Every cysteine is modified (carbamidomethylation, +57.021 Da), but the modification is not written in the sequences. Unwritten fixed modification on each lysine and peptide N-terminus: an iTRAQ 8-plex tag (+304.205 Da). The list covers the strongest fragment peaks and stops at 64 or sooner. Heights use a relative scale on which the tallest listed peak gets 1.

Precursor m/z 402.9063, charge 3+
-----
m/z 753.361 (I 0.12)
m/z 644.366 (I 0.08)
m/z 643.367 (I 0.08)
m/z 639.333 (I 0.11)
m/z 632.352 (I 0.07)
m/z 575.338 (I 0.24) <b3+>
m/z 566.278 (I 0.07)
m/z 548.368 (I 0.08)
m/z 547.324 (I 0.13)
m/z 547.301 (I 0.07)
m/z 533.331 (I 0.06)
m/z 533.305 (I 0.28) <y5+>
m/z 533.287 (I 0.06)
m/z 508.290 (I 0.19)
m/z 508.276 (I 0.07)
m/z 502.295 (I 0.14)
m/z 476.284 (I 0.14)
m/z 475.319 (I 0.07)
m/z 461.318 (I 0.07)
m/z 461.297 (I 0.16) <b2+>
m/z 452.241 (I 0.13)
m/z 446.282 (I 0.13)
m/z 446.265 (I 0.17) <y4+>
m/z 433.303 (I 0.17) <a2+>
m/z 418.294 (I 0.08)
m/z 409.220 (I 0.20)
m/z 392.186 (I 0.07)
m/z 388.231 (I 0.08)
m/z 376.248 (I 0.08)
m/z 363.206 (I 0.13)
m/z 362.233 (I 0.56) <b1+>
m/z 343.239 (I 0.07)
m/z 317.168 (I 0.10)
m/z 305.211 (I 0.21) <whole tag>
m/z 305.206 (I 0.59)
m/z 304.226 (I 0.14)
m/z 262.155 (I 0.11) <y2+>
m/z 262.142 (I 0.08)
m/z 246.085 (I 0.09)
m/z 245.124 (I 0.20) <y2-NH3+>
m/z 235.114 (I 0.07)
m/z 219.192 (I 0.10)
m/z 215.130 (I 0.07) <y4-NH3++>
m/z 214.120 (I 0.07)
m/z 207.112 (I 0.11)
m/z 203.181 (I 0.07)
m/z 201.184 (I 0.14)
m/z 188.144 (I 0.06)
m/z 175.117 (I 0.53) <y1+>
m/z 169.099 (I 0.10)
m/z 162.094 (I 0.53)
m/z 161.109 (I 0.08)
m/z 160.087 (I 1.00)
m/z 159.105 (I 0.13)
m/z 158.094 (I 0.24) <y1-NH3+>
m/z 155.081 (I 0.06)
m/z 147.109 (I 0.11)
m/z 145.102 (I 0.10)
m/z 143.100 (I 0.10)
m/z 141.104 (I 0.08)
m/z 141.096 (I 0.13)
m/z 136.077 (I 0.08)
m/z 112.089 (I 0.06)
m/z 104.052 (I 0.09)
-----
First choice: GVNVSALSR, high
PTMs: only the fixed ones; Monoisotopic mass: 1205.7035 Da; Mass error: -5.3 ppm; Share of listed intensity explained: 30%; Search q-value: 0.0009; Order not shown by the fragments: A6-L7

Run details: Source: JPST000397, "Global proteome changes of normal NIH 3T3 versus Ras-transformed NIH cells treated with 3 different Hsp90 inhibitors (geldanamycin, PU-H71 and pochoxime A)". The sample is from Mus musculus. Sample conditions: material: cultured fibroblast cells; time: 24 h treatment; medium: DMEM with 10% fetal bovine serum; mixed in run: normal NIH-3T3 and Ras-transformed NIH-3T3 cells treated with vehicle (DMSO), geldanamycin, PU-H71 or pochoxime A. The enzyme used for digestion was trypsin. Instrument: TripleTOF 5600.